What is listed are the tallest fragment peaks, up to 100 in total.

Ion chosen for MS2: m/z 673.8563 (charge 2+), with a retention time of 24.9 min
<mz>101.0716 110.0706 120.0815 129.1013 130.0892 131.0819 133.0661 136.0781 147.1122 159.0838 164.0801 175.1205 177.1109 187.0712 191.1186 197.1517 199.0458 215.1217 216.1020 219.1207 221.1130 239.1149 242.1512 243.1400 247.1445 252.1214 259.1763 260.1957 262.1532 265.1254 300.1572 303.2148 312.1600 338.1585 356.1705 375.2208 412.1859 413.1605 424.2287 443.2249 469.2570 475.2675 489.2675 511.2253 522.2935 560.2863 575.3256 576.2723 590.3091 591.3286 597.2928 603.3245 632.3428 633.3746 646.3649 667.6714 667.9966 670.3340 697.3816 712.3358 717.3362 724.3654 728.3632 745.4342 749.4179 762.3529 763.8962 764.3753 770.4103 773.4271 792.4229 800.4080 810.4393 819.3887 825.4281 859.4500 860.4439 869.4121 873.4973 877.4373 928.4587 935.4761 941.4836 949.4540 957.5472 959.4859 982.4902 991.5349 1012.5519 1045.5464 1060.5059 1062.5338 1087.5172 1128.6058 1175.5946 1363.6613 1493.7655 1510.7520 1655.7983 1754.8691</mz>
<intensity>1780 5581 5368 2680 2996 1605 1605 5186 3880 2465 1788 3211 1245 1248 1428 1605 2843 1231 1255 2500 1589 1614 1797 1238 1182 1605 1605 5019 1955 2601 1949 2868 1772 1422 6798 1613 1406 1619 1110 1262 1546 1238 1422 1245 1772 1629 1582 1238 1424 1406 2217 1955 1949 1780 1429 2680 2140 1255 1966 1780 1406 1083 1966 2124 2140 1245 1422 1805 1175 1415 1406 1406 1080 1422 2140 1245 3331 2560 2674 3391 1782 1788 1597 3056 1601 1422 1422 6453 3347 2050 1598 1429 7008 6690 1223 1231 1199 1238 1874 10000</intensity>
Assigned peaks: 147.1122 y1, 260.1957 y2, 375.2208 y3, 522.2935 y4, 749.4179 y6, 991.5349 y8, 1128.6058 y9, 356.1705 b3, 469.2570 b4, 712.3358 b6, 825.4281 b7, 1087.5172 b9, 129.1013 y1-H2O, 860.4439 y7-H2O, 338.1585 b3-H2O, 191.1186 a2, 489.2675 LFDL internal, 110.0706 imm(H), 120.0815 imm(F)
Interpretation: AFHIENLFDLK, very high, 99%
PTMs: none
Chemical formula: C64H95N15O17
Calculated mass: 1345.7030 Da
Precursor error: -3.7 ppm
Explained intensity: 31%
Bond coverage: 9 of 10
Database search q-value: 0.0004
Taxon: Bacillus thuringiensis
Stretches of unproven order: A1-F2

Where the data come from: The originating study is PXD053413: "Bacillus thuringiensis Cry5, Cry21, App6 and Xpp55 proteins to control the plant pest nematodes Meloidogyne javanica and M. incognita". The sample was prepared from Bacillus thuringiensis. The protease here was trypsin. Acquired on TripleTOF 6600.